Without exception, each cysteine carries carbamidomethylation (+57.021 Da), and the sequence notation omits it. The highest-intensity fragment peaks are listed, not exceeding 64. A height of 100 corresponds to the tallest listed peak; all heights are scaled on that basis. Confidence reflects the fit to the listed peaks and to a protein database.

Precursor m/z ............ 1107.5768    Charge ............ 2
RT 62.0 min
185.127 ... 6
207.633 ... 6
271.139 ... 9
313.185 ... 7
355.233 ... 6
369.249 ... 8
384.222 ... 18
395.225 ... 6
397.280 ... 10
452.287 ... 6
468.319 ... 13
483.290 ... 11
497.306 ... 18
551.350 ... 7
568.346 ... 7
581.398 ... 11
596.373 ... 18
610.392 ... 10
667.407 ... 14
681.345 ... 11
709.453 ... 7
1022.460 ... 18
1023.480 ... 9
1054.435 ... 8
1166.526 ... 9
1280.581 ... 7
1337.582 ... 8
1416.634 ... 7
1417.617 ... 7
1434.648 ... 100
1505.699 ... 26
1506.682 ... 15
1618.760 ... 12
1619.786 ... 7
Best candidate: VLAQALLAPGNGSPEDTAQFSK
ID confidence: 90%
Other contenders: none
Elemental formula: C97H156N26O33
Calculated mass: 2213.1328 Da
Intensity explained: 67%
Source protein: 6-phosphogluconolactonase (ASPBRDRAFT_52938, A0A1L9UTU5)
Location: 51-72
Precursor neutral mass: 2213.139 Da
Order not shown by the fragments: V1-A5, G12-S13, P14-D16, T17-K22
Fragment ions:
m/z 185.127: int LA
m/z 271.139: int AQA
m/z 313.185: int LAQ
m/z 369.249: int ALLA
m/z 384.222: int LAQA
m/z 395.225: b4-NH3
m/z 483.290: b5
m/z 596.373: b6
m/z 681.345: y6
m/z 709.453: b7
m/z 1022.460: y9
m/z 1166.526: y11
m/z 1280.581: y12
m/z 1337.582: y13
m/z 1416.634: y14-H2O
m/z 1417.617: y14-NH3
m/z 1434.648: y14
m/z 1505.699: y15
m/z 1618.760: y16

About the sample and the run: The sample originates from Aspergillus brasiliensis CBS 101740. Recorded for this sample: strain: CBS 101740; material: conidia; treatment: pulsed light; dose: 1.24 J/cm2. Digestion of the proteins employed trypsin. For these measurements the instrument was Q Exactive HF.